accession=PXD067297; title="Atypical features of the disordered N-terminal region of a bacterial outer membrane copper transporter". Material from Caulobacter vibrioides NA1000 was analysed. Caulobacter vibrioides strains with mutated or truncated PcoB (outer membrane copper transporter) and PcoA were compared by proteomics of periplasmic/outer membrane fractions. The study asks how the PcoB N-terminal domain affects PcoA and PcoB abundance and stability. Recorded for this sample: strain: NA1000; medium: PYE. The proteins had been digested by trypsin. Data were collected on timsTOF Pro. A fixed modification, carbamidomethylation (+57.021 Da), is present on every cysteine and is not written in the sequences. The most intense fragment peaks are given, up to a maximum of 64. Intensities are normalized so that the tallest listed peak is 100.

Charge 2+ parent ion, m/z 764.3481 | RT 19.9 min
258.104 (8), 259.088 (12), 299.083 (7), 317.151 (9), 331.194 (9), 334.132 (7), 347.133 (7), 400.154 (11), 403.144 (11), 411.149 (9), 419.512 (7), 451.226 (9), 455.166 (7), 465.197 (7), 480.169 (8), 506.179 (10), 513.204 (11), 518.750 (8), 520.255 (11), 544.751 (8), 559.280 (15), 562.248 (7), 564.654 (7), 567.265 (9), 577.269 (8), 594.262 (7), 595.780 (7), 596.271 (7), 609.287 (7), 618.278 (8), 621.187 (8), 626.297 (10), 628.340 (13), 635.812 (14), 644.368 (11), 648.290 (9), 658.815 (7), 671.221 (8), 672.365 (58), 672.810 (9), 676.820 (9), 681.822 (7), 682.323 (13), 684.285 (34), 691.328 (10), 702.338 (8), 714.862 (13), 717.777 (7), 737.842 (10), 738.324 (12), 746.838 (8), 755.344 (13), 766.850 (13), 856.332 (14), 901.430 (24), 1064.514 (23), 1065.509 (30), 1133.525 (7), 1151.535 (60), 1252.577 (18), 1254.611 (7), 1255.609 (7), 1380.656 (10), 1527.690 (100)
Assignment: TRAETIGDGYSTQE (0.99)
Error: -2.1 ppm | Explained intensity: 51% | Protein match: Acyl-CoA thioesterase II (CCNA_02557, A0A0H3CCF3) | Specificity: one end was not made by the enzyme
Assignments:
mz,ion
258.104,y2-H2O+
259.088,y2-NH3+
451.226,b9++
559.280,b5+
567.265,b11-H2O++
618.278,b12-NH3++
672.365,b6+
681.822,b13-H2O++
682.323,b13-NH3++
684.285,y6+
755.344,precursor-H2O++
856.332,y8+
901.430,b9+
1064.514,b10+
1133.525,b11-H2O+
1151.535,b11+
1252.577,b12+
1380.656,b13+
1527.690,precursor+